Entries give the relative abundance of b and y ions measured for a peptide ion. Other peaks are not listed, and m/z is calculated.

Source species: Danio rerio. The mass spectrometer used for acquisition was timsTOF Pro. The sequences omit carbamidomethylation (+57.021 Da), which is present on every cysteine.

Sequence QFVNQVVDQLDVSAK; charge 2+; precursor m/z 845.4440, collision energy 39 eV
```text
276.134,39 b2
305.182,52 y3
375.203,74 b3
404.250,78 y4
489.246,100 b4
519.277,51 y5
617.304,33 b5
632.361,31 y6
716.373,42 b6
760.420,47 y7
815.441,34 b7
875.447,25 y8
930.468,6 b8
974.515,75 y9
1073.584,46 y10
1201.642,10 y11
1315.685,15 y12
1414.754,15 y13
```

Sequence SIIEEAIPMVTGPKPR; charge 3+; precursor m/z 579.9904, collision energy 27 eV
```text
272.172,13 y2
314.207,28 b3
328.198,21 y6++
377.732,26 y7++
400.267,13 y3
443.250,17 b4
443.252,16 y8++
491.779,100 y9++
497.319,10 y4
548.321,52 y10++
554.341,16 y5
572.293,27 b5
583.839,31 y11++
643.330,10 b6
648.361,42 y12++
655.389,18 y6
712.882,50 y13++
754.457,29 y7
756.414,4 b7
769.424,26 y14++
885.497,14 y8
982.550,8 y9
1095.634,13 y10
1295.714,4 y12
```

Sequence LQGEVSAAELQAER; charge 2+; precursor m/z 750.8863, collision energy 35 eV
```text
242.150,28 b2
428.214,89 b4
503.257,100 y4
527.282,72 b5
616.341,74 y5
745.384,60 y6
816.421,23 y7
887.458,89 y8
974.490,38 y9
1259.623,21 y12
```

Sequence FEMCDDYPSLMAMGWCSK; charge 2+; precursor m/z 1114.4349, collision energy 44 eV
```text
394.175,10 y3
568.189,95 b4
580.255,100 y4
637.276,41 y5
683.216,48 b5
768.317,12 y6
798.243,26 b6
839.354,10 y7
961.307,25 b7
970.394,35 y8
1058.359,10 b8
```

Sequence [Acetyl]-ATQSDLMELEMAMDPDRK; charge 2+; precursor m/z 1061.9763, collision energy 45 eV
```text
303.214,17 y2
430.193,17 b4
515.294,100 y4
545.220,93 b5
658.304,19 b6
832.398,80 y7
963.439,59 y8
1160.514,34 b10
1362.592,51 b12
```

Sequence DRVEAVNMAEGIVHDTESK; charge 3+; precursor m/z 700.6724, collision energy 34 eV
```text
234.145,20 y2
335.680,63 b6++
358.664,47 y6++
363.187,40 y3
371.204,8 b3
392.701,27 b7++
408.198,47 y7++
458.221,100 b8++
464.235,26 y4
464.740,19 y8++
493.251,35 y9++
493.740,44 b9++
500.246,33 b4
557.772,20 y10++
558.261,22 b10++
571.283,39 b5
579.262,39 y5
586.772,53 b11++
643.314,19 b12++
658.811,69 y12++
670.352,26 b6
692.848,36 b13++
716.321,31 y6
784.395,39 b7
815.389,46 y7
818.891,47 b15++
869.415,27 b16++
915.435,19 b8
928.473,8 y8
933.936,27 b17++
977.452,36 b18++
985.495,20 y9
986.472,8 b9
1114.537,35 y10
1115.515,18 b10
1172.536,19 b11
1185.575,24 y11
1285.620,8 b12
```

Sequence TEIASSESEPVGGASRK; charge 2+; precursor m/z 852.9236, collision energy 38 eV
```text
231.098,68 b2
344.182,70 b3
390.246,16 y3
415.219,46 b4
461.283,100 y4
502.251,71 b5
518.305,64 y5
575.326,43 y6
589.283,16 b6
674.394,41 y7
718.325,18 b7
771.447,79 y8
900.490,39 y9
987.522,27 y10
1116.564,34 y11
1203.596,38 y12
1402.633,16 b15
```